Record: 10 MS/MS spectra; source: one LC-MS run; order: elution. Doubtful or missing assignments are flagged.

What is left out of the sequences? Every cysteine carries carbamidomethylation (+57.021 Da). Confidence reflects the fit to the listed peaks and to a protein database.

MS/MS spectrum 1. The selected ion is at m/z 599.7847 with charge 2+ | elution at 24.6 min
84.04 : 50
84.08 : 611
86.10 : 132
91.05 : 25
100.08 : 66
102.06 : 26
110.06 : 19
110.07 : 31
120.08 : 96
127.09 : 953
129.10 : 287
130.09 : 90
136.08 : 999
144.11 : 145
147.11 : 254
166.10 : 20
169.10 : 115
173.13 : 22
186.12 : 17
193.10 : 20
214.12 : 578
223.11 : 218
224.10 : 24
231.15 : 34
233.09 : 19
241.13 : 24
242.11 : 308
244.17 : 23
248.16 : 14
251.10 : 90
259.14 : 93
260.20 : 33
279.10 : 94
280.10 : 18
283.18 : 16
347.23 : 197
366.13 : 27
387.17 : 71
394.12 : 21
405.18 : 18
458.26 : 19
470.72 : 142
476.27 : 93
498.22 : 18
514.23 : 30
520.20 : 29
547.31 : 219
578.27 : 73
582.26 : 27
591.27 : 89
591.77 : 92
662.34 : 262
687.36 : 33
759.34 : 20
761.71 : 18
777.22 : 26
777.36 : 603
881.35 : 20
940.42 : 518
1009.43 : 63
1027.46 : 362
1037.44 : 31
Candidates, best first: {"[+43.0058]-KSYDDAESLK": "98%"}
Intensity explained: 72%
Protein match: DNA topoisomerase 2-beta (TOP2B, Q02880)
Taxon: Homo sapiens
Observed mass: 1197.555 Da
Fragment ions: 84.04 is immonium E-H2O, 84.08 is immonium K-NH3, 86.10 is immonium L/I, 102.06 is immonium E, 129.10 is y1-H2O, 130.09 is y1-NH3, 136.08 is immonium Y, 144.11 is a1, 147.11 is y1, 223.11 is int(SY-CO), 231.15 is a2, 233.09 is int(SY-H2O), 241.13 is b2-H2O, 242.11 is b2-NH3, 251.10 is int(SY), 259.14 is b2, 260.20 is y2, 279.10 is int(YD), 347.23 is y3, 366.13 is int(SYD), 394.12 is int(YDD), 405.18 is b3-NH3, 458.26 is y4-H2O, 470.72 is y8^2, 476.27 is y4, 514.23 is y9^2, 520.20 is b4-NH3, 547.31 is y5, 591.27 is p-NH3^2, 591.77 is p-NH3^2 isotope, 662.34 is y6, 777.36 is y7, 940.42 is y8, 1027.46 is y9

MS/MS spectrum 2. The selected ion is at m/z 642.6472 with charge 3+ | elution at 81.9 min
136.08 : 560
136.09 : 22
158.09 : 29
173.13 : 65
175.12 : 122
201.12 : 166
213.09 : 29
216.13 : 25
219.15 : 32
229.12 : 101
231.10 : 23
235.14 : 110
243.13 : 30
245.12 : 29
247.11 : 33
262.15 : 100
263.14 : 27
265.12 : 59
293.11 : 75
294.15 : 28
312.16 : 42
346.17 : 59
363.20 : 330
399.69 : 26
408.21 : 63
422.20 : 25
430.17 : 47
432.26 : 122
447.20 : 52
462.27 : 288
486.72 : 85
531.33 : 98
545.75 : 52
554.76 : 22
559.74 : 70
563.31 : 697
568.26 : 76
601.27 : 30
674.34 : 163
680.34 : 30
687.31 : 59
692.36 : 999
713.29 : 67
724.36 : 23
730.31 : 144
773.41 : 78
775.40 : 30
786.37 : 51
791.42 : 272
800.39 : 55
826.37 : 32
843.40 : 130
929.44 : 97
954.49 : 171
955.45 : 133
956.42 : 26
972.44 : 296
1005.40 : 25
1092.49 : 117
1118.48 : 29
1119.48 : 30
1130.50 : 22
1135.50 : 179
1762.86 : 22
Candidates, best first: {"[+43.0058]-YEHKEIEYVETVTSR": "85%", "YEHK[+43.0058]EIEYVETVTSR": "15%"}
Intensity explained: 81%
Protein match: BAR/IMD domain-containing adapter protein 2-like 1 (BAIAP2L1, Q9UHR4)
Taxon: Homo sapiens
Observed mass: 1924.920 Da
Fragment ions, taking the likeliest candidate: 136.08 is immonium Y, 158.09 is y1-NH3, 173.13 is int(TV-CO), 175.12 is y1, 201.12 is int(TV), 213.09 is int(ET-H2O), 229.12 is int(VE), 231.10 is int(ET), 235.14 is int(YV-CO), 243.13 is int(EI), 245.12 is y2-NH3, 262.15 is y2, 263.14 is int(YV), 265.12 is int(EY-CO), 293.11 is int(EY), 346.17 is y3-NH3, 363.20 is y3, 422.20 is b6^2, 462.27 is y4, 486.72 is b7^2, 559.74 is b8-NH3^2, 563.31 is y5, 568.26 is b8^2, 601.27 is b4, 674.34 is y6-H2O, 692.36 is y6, 713.29 is b5-NH3, 730.31 is b5, 773.41 is y7-H2O, 791.42 is y7, 826.37 is b6-NH3, 843.40 is b6, 954.49 is y8, 972.44 is b7, 1118.48 is b8-NH3, 1135.50 is b8

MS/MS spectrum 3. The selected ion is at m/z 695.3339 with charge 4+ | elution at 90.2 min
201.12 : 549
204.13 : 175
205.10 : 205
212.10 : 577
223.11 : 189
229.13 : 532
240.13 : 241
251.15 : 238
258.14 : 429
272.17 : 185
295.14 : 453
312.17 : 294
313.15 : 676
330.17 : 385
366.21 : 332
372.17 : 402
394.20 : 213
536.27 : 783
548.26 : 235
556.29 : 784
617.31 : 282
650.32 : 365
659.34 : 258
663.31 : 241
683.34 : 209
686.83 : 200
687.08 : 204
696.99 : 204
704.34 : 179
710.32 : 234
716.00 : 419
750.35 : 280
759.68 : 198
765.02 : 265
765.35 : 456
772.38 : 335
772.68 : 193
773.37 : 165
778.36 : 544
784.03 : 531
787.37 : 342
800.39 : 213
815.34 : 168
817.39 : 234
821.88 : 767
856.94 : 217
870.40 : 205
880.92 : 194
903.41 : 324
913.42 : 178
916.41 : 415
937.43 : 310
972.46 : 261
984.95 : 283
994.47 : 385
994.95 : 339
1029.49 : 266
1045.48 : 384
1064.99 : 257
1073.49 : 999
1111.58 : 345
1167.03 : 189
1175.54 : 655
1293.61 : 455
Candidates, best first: {"[+43.0058]-GKTVGFGTNNSEHITYLEHNPYEK": "99%"}
Intensity explained: 55%
Protein match: Cell division cycle 5-like protein (CDC5L, Q99459)
Taxon: Homo sapiens
Observed mass: 2777.306 Da
Fragment ions: 201.12 is int(TV), 205.10 is int(GF), 212.10 is b2-NH3, 229.13 is b2, 251.15 is int(HI), 258.14 is y2-H2O, 312.17 is b3-H2O, 313.15 is b3-NH3, 330.17 is b3, 394.20 is y6^2, 536.27 is y4, 650.32 is y5, 663.31 is y16^3, 686.83 is b13^2, 696.99 is y17^3, 716.00 is y18^3, 765.02 is y19^3, 765.35 is y19^3 isotope, 772.38 is y12^2, 784.03 is y20^3, 787.37 is y6, 916.41 is y7, 937.43 is y15^2, 994.47 is y16^2, 1029.49 is y8, 1064.99 is b19^2, 1073.49 is y18^2, 1167.03 is y20-NH3^2, 1175.54 is y20^2, 1293.61 is y10

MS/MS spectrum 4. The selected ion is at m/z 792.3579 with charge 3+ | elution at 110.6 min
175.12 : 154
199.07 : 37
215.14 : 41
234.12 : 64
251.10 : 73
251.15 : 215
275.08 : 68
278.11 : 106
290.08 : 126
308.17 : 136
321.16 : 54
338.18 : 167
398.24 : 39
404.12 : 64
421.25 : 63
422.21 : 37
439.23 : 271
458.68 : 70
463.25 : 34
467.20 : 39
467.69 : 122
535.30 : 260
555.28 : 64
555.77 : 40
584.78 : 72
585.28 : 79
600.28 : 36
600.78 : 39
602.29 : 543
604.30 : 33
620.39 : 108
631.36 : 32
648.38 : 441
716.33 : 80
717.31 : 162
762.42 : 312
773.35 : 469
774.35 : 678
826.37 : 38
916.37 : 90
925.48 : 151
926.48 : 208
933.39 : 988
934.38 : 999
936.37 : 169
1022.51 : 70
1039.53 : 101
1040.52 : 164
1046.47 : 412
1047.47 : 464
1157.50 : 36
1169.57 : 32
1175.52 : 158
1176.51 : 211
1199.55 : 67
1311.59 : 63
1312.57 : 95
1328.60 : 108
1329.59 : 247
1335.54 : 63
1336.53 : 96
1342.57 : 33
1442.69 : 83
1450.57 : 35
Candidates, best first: {"LHGLNINYN[+0.9840]CEICGNYTYR": "98%"}
Intensity explained: 68%
Protein match: Splicing factor 3A subunit 3 (SF3A3, Q12874)
Taxon: Homo sapiens
Observed mass: 2374.052 Da
Fragment ions: 175.12 is y1, 251.15 is b2, 278.11 is int(NY), 290.08 is int(CE), 308.17 is b3, 321.16 is y2-NH3, 338.18 is y2, 398.24 is int(GLNI), 421.25 is b4, 422.21 is y3-NH3, 439.23 is y3, 458.68 is y7-NH3^2, 463.25 is b8^2, 467.20 is y7^2, 535.30 is b5, 600.78 is b10^2, 602.29 is y4, 620.39 is a6, 631.36 is b6-NH3, 648.38 is b6, 716.33 is y5, 762.42 is b7, 773.35 is y6, 916.37 is y7-NH3, 925.48 is b8, 933.39 is y7, 1022.51 is b9-H2O, 1040.52 is b9, 1046.47 is y8, 1047.47 is y8 isotope, 1157.50 is y9-H2O, 1175.52 is y9, 1176.51 is y9 isotope, 1311.59 is b11-H2O, 1312.57 is b11-NH3, 1329.59 is b11, 1335.54 is y10, 1336.53 is y10 isotope, 1442.69 is b12, 1450.57 is y11

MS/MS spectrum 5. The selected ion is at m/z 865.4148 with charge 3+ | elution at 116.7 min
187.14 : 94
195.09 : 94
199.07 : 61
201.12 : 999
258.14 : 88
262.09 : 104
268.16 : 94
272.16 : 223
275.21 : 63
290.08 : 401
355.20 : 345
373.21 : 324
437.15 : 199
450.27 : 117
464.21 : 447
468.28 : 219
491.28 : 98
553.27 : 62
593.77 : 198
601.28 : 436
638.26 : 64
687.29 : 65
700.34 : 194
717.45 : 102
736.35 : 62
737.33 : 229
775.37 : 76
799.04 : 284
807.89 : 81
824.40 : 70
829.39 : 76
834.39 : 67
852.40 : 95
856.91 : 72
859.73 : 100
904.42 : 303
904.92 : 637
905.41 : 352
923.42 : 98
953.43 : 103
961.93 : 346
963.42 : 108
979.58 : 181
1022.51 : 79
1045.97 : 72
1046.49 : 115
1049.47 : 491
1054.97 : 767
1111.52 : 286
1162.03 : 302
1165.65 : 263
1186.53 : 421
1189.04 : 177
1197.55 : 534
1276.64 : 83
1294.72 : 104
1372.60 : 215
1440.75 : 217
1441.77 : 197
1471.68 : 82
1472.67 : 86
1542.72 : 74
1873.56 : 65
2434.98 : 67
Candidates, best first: {"TVATLWDGHAAVWHGYEVHGMEK": "99%"}
Intensity explained: 67%
Protein match: DGAT1/2-independent enzyme synthesizing storage lipids (TMEM68, Q96MH6)
Taxon: Homo sapiens
Observed mass: 2593.223 Da
Fragment ions: 195.09 is int(GH), 201.12 is b2, 258.14 is y2-H2O, 272.16 is b3, 355.20 is b4-H2O, 373.21 is b4, 464.21 is y4, 468.28 is b5-H2O, 553.27 is b11-H2O^2, 593.77 is y10^2, 601.28 is y5, 700.34 is y6, 736.35 is y12^2, 829.39 is y7, 859.73 is p-NH3^3, 904.42 is y16^2, 904.92 is y16^2 isotope, 953.43 is y17-NH3^2, 961.93 is y17^2, 1045.97 is y18-H2O^2, 1049.47 is y9, 1054.97 is y18^2, 1111.52 is y19^2, 1162.03 is y20^2, 1186.53 is y10, 1189.04 is y21-NH3^2, 1197.55 is y21^2, 1372.60 is y11, 1471.68 is y12, 1472.67 is y12 isotope, 1542.72 is y13

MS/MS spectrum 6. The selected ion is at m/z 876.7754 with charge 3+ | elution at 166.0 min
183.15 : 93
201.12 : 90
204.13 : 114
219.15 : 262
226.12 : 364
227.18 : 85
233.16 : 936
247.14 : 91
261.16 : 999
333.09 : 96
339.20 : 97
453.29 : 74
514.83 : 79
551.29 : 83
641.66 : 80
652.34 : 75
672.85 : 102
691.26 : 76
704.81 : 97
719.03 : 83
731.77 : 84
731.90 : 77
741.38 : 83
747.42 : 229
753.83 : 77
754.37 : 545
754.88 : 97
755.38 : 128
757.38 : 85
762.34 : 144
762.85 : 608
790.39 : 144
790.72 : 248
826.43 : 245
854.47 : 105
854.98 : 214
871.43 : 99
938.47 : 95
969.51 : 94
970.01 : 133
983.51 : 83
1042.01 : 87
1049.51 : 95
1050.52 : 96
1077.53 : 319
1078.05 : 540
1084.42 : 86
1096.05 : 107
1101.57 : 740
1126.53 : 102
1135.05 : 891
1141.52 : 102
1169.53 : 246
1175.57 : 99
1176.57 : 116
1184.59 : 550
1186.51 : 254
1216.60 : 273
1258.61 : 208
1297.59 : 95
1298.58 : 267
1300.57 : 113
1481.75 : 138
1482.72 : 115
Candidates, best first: {"IFVN[+0.9840]GCWVGIHKDPEQLMNTLR": "90%"}
Intensity explained: 47%
Protein match: DNA-directed RNA polymerase II subunit RPB2 (POLR2B, P30876)
Taxon: Homo sapiens
Observed mass: 2627.304 Da
Fragment ions: 219.15 is int(FV-CO), 233.16 is a2, 247.14 is int(FV), 261.16 is b2, 333.09 is int(N[+0.9840]GC), 551.29 is y9^2, 672.85 is y11^2, 741.38 is y12^2, 747.42 is y6, 826.43 is y14^2, 1077.53 is y18^2, 1101.57 is y9, 1126.53 is y19-NH3^2, 1135.05 is y19^2, 1175.57 is y20-H2O^2, 1184.59 is y20^2, 1216.60 is y10, 1481.75 is y12

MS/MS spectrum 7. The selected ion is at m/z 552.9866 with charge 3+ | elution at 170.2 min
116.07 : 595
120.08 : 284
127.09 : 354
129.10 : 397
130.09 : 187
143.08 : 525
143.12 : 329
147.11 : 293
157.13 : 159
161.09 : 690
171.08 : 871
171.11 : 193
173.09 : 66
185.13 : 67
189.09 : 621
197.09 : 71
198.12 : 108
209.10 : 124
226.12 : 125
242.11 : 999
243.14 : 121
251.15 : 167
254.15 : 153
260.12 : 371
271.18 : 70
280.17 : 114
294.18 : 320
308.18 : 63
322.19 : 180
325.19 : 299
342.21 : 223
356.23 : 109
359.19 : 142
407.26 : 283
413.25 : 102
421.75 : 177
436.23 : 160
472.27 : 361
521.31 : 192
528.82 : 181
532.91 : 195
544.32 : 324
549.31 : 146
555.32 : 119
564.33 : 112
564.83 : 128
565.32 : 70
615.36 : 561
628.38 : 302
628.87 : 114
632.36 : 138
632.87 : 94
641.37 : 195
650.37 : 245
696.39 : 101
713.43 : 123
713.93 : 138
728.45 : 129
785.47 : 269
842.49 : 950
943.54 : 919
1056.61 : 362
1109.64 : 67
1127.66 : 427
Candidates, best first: {"STAVK[+43.0058]ALTGGIAHLFK": "80%", "[+43.0058]-STAVKALTGGIAHLFK": "15%"}
Protein match: Dihydrolipoyl dehydrogenase, mitochondrial (DLD, P09622)
Taxon: Homo sapiens
Observed mass: 1655.938 Da
Fragment ions, taking the likeliest candidate: 120.08 is immonium F, 129.10 is y1-H2O, 130.09 is y1-NH3, 143.12 is int(AV-CO), 147.11 is y1, 157.13 is int(AL-CO), 161.09 is a2, 171.08 is b2-H2O, 171.11 is int(AV), 173.09 is int(TA), 185.13 is int(AL), 189.09 is b2, 209.10 is int(AH), 242.11 is b3-H2O, 243.14 is int(K[+43.0058]A), 251.15 is int(HL), 260.12 is b3, 271.18 is int(VK[+43.0058]), 294.18 is y2, 308.18 is y5^2, 322.19 is int(IAH), 342.21 is int(AVK[+43.0058]), 356.23 is int(K[+43.0058]AL), 359.19 is b4, 407.26 is y3, 413.25 is int(AVK[+43.0058]A), 421.75 is y8^2, 472.27 is y9^2, 528.82 is y10^2, 544.32 is y4, 555.32 is y11-H2O^2, 564.33 is y11^2, 564.83 is y11^2 isotope, 615.36 is y5, 641.37 is y12-NH3^2, 728.45 is y6, 785.47 is y7, 842.49 is y8, 943.54 is y9, 1056.61 is y10, 1109.64 is y11-H2O, 1127.66 is y11

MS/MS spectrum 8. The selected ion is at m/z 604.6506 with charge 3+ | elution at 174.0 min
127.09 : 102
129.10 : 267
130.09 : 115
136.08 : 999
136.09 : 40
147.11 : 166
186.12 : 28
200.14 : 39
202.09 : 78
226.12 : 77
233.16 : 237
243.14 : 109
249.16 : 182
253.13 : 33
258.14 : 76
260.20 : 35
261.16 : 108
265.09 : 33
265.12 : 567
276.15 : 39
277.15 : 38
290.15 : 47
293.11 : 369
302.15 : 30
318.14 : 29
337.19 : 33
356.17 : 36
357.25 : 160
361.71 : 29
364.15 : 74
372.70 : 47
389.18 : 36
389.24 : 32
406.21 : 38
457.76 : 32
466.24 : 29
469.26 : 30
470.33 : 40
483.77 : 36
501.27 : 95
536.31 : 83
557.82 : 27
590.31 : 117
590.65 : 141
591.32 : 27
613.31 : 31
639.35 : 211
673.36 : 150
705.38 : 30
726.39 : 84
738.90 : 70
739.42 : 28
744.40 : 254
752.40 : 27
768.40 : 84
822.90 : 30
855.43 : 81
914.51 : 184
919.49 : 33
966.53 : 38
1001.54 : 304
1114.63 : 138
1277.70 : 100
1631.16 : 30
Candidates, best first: {"[+43.0058]-YEAKYLSGIAHFLEK": "95%", "YEAK[+43.0058]YLSGIAHFLEK": "5%"}
Intensity explained: 61%
Protein match: Mitochondrial-processing peptidase subunit alpha (PMPCA, Q10713)
Taxon: Homo sapiens
Observed mass: 1810.930 Da
Fragment ions, taking the likeliest candidate: 129.10 is y1-H2O, 130.09 is y1-NH3, 136.08 is immonium Y, 147.11 is y1, 200.14 is int(AK), 233.16 is int(FL-CO), 249.16 is int(YL-CO), 258.14 is y2-H2O, 261.16 is int(FL), 276.15 is y2, 277.15 is int(YL), 337.19 is y5^2, 356.17 is int(AHF), 372.70 is y6^2, 389.24 is y3, 406.21 is b6^2, 457.76 is y8^2, 469.26 is int(IAHF), 501.27 is y9^2, 536.31 is y4, 557.82 is y10^2, 639.35 is y11^2, 673.36 is y5, 726.39 is y6-H2O, 738.90 is y13^2, 744.40 is y6, 914.51 is y8, 1001.54 is y9, 1114.63 is y10, 1277.70 is y11

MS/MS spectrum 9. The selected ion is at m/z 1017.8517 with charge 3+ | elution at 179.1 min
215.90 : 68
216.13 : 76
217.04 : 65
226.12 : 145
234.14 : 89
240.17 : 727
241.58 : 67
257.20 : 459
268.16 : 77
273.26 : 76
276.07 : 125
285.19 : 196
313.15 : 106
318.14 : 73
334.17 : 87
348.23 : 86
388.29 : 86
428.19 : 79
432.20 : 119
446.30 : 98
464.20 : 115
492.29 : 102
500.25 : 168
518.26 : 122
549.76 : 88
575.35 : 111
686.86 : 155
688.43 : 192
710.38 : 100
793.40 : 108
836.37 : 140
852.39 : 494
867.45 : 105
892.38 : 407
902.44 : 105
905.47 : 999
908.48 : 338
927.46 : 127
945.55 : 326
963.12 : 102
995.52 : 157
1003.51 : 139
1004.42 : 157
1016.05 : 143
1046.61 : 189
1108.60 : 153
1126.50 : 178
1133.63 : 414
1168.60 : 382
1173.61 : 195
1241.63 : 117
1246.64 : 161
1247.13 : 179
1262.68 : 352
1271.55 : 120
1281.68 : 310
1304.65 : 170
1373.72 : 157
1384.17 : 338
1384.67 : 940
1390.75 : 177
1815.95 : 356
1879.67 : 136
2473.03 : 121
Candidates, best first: {"[+43.0058]-KICDFENASKPQSIQESTGSIIEVLSK": "99%"}
Intensity explained: 45%
Protein match: Peroxisomal multifunctional enzyme type 2 (HSD17B4, P51659)
Taxon: Homo sapiens
Observed mass: 3050.533 Da
Fragment ions: 216.13 is y2-H2O, 234.14 is y2, 257.20 is a2, 268.16 is b2-NH3, 285.19 is b2, 313.15 is int(PQS), 428.19 is b3-NH3, 446.30 is y4, 686.86 is y13-H2O^2, 688.43 is y6, 836.37 is b6, 908.48 is y17^2, 945.55 is y9, 1004.42 is b8-NH3, 1016.05 is y19^2, 1046.61 is y10, 1108.60 is y21^2, 1133.63 is y11, 1246.64 is y23^2, 1262.68 is y12, 1373.72 is y13-NH3, 1384.17 is y25^2, 1384.67 is y25^2 isotope, 1390.75 is y13, 1815.95 is y17

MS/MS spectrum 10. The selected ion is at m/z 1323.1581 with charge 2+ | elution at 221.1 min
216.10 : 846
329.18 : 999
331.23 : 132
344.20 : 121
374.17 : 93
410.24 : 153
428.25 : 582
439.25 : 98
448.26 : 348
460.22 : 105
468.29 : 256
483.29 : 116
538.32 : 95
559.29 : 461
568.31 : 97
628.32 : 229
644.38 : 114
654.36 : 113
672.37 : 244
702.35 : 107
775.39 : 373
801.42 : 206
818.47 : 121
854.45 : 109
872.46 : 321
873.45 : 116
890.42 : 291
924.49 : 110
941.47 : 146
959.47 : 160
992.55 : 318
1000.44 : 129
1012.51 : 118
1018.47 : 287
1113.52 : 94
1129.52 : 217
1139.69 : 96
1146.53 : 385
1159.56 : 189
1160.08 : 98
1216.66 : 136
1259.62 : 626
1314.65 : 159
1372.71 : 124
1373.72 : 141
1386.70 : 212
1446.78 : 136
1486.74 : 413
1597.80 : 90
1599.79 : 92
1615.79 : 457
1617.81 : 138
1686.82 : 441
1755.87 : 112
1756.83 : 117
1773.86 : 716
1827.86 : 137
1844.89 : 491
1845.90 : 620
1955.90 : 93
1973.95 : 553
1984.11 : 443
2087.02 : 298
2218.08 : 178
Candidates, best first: {"SQIVMLEASAENILQQDFCHAIK": "99%"}
Intensity explained: 80%
Protein match: Polyribonucleotide nucleotidyltransferase 1, mitochondrial (PNPT1, Q8TCS8)
Taxon: Homo sapiens
Observed mass: 2644.302 Da
Fragment ions: 216.10 is b2, 329.18 is b3, 331.23 is y3, 344.20 is int(IVM), 374.17 is int(MLE), 410.24 is b4-H2O, 428.25 is b4, 468.29 is y4, 483.29 is int(ILQQ), 559.29 is b5, 628.32 is y5, 644.38 is a6, 654.36 is b6-H2O, 672.37 is b6, 775.39 is y6, 801.42 is b7, 854.45 is b8-H2O, 872.46 is b8, 890.42 is y7, 941.47 is b9-H2O, 1012.51 is b10-H2O, 1018.47 is y8, 1129.52 is y9-NH3, 1146.53 is y9, 1159.56 is b11, 1259.62 is y10, 1314.65 is p-NH3^2, 1372.71 is y11, 1373.72 is y11 isotope, 1386.70 is b13, 1486.74 is y12, 1615.79 is y13, 1686.82 is y14, 1756.83 is y15-NH3, 1773.86 is y15, 1827.86 is y16-NH3, 1844.89 is y16, 1845.90 is y16 isotope, 1955.90 is y17-H2O, 1973.95 is y17, 2087.02 is y18, 2218.08 is y19

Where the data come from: Sample species: Homo sapiens. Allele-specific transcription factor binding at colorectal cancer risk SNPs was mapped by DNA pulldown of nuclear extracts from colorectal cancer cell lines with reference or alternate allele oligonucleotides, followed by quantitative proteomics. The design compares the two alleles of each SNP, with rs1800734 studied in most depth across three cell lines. Proteolysis: trypsin. Fragmentation | HCD.